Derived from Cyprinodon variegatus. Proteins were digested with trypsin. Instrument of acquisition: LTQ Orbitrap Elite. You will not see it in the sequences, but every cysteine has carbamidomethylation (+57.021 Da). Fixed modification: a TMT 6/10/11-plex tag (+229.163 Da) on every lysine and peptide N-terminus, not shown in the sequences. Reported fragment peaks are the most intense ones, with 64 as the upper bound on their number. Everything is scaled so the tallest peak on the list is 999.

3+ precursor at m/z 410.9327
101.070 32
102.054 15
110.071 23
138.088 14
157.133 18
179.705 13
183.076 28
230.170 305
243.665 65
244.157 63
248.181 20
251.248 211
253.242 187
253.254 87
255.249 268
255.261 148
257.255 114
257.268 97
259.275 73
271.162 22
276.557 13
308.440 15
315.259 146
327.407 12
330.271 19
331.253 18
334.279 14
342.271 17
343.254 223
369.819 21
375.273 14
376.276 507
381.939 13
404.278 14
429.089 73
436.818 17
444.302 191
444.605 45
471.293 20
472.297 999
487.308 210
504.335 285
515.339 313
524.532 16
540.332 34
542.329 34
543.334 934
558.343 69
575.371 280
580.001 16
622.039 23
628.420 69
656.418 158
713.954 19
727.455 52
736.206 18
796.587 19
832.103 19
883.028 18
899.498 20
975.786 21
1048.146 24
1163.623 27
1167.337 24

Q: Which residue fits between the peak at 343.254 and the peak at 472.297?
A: The separation is 129.043, consistent with glutamate (E) at residue mass 129.043.

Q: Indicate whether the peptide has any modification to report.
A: No, none.

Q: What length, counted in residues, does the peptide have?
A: The peptide is 7 residues long.

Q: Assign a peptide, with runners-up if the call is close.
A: LEAIAQK
ID confidence: 99%

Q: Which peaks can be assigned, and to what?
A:
- imm(Q), 101.070
- imm(E), 102.054
- whole tag, 230.170
- y(2)-NH3^2, 244.157
- a(1), 315.259
- b(1), 343.254
- y(1), 376.276
- a(2), 444.302
- b(2), 472.297
- y(2)-NH3, 487.308
- y(2), 504.335
- a(3), 515.339
- b(3), 543.334
- y(3)-NH3, 558.343
- y(3), 575.371
- a(4), 628.420
- b(4), 656.418
- b(5), 727.455

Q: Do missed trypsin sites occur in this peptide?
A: No site was missed.

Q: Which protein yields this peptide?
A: alcohol dehydrogenase (NADP(+)) (A0A3Q2FT72), residues 233 to 239.